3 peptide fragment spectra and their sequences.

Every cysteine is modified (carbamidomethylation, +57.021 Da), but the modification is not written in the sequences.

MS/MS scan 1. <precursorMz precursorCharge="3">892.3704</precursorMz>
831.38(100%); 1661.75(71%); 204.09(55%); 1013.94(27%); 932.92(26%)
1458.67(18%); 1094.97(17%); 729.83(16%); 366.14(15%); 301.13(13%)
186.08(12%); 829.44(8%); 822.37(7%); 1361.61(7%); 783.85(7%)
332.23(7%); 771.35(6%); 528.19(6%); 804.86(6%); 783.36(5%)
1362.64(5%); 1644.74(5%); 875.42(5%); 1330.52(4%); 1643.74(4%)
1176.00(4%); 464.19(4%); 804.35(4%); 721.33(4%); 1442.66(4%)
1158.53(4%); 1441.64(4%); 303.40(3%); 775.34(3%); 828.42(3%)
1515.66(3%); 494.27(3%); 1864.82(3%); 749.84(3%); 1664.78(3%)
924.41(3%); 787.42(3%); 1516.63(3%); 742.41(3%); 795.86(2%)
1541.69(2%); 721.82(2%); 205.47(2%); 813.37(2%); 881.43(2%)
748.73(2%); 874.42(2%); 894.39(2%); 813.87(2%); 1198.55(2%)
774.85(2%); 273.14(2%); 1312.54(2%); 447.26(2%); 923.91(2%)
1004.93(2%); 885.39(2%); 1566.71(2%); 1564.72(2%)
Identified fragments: 332.23 -> y3+ +GKK | 447.26 -> y4+ +D | 881.43 -> y8+ | 1158.53 -> y10+ +YN | 301.13 -> b2+ +YH | 464.19 -> b3+ +Y | 1312.54 -> b11+ | 273.14 -> a2+ | 186.08 -> oxonium HexNAc-H2O | 204.09 -> oxonium HexNAc | 366.14 -> oxonium HexHexNAc | 528.19 -> oxonium Hex2HexNAc | 729.83 -> Y0++ | 831.38 -> Y1++ | 932.92 -> Y2++ | 1013.94 -> Y3++ | 1094.97 -> Y4++ | 1176.00 -> Y5++ | 1458.67 -> Y0+ | 1661.75 -> Y1+ | 1864.82 -> Y2+
First choice: YHYN[+1216.4229]GTFEDGKK
Estimated probability: 0.90

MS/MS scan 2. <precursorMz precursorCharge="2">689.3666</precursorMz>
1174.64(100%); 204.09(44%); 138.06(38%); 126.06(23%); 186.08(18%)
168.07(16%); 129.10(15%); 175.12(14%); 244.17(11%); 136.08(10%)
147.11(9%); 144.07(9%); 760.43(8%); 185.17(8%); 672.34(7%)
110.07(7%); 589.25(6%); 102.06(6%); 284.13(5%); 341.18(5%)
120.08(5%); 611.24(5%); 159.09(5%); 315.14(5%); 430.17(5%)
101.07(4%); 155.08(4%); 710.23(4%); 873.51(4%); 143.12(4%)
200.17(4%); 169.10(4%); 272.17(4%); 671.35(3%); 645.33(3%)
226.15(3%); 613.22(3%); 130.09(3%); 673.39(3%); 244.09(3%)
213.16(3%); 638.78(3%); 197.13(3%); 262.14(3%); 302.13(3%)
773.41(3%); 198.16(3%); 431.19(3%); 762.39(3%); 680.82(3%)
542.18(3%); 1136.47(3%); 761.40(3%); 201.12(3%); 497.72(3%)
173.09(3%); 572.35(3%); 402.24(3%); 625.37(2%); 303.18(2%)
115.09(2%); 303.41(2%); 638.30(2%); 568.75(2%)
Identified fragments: 175.12 -> y1+ +R | 303.18 -> y2+ +Q | 402.24 -> y3+ +V | 572.35 -> y5+ +AV | 673.39 -> y6+ +T | 760.43 -> y7+ +S | 873.51 -> y8+ +I | 173.09 -> b2+ +AT | 302.13 -> b3+ +E | 773.41 -> b8+ | 155.08 -> b2-H2O+ | 284.13 -> b3-H2O+ | 138.06 -> oxonium HexNAc fragment | 144.07 -> oxonium HexNAc fragment | 168.07 -> oxonium HexNAc-2H2O | 186.08 -> oxonium HexNAc-H2O | 204.09 -> oxonium HexNAc | 1174.64 -> Y0+ | 201.12 -> internal IS | 101.07 -> imm Q | 102.06 -> imm E
First choice: ATEISTAVVQR + O-linked sugar of composition HexNAc1 (+203.079 Da) (site open)
Estimated probability: 0.90

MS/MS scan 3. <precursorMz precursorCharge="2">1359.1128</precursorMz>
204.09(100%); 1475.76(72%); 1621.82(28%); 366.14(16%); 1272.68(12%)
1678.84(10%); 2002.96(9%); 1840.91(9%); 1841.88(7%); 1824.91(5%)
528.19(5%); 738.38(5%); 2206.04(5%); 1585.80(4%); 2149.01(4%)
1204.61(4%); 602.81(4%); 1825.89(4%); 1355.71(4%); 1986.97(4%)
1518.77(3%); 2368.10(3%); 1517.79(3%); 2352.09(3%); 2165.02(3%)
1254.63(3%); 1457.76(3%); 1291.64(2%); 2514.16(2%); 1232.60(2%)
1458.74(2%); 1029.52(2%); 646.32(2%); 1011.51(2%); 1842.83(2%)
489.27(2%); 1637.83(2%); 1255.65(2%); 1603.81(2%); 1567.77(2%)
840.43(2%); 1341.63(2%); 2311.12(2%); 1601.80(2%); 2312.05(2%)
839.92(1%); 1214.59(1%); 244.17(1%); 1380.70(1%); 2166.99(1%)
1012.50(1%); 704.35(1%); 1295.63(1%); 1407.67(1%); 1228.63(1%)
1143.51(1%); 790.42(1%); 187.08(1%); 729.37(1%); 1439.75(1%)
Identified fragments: 244.17 -> y2+ +PK | 489.27 -> y5+ +SSA | 790.42 -> y8+ +STI | 1029.52 -> b11+ | 1011.51 -> b11-H2O+ | 1012.50 -> b11-NH3+ | 204.09 -> oxonium HexNAc | 366.14 -> oxonium HexHexNAc | 528.19 -> oxonium Hex2HexNAc | 738.38 -> Y1++ | 839.92 -> Y2++ | 1272.68 -> Y0+ | 1475.76 -> Y1+ | 1621.82 -> Y1+Fuc+ | 1678.84 -> Y2+ | 1824.91 -> Y2+Fuc+ | 1840.91 -> Y3+ | 2002.96 -> Y4+ | 2165.02 -> Y5+
First choice: ALSPN[+1444.5339]STISSAPK
Estimated probability: 0.90

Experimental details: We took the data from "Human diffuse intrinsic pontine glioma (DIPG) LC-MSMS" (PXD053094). The biological source of the sample is Homo sapiens. Recorded for this sample: material: anti-Flag immunoprecipitate from whole-cell lysate; extract: Flag affinity pull-down, SDS-PAGE gel bands. Cleaved with trypsin. The spectra come from Q Exactive HF, and fragmentation was by HCD.